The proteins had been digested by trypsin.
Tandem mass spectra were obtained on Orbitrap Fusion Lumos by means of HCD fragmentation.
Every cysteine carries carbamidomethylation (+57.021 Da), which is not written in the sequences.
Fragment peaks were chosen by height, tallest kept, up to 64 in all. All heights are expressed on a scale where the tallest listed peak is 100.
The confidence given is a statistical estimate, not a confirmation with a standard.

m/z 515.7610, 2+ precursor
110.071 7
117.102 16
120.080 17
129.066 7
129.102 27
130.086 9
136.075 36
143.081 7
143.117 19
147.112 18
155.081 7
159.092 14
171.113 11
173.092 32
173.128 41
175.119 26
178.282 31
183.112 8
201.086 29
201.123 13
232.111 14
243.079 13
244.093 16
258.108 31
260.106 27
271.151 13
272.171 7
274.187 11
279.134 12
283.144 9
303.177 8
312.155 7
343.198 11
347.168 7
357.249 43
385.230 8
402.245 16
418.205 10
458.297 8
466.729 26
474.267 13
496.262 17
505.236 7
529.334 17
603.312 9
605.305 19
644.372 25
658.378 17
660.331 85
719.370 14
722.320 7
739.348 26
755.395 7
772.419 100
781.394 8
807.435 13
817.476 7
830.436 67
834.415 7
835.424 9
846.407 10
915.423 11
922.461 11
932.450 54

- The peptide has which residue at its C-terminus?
  It is arginine (R).

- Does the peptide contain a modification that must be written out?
  No, none.

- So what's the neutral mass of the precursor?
  Take the m/z, subtract 1.00728, multiply what remains by 2, and you get 1029.507 Da.

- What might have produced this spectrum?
  * AEGLGEAEVR [confident, 99%]

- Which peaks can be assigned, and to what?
  173.09	a2
175.12	y1
201.09	b2
258.11	b3
274.19	y2
474.27	y4
603.31	y5
660.33	y6
830.44	y8

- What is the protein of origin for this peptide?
  WD repeat-containing protein 81 (WDR81, Q562E7), residues 79 to 88.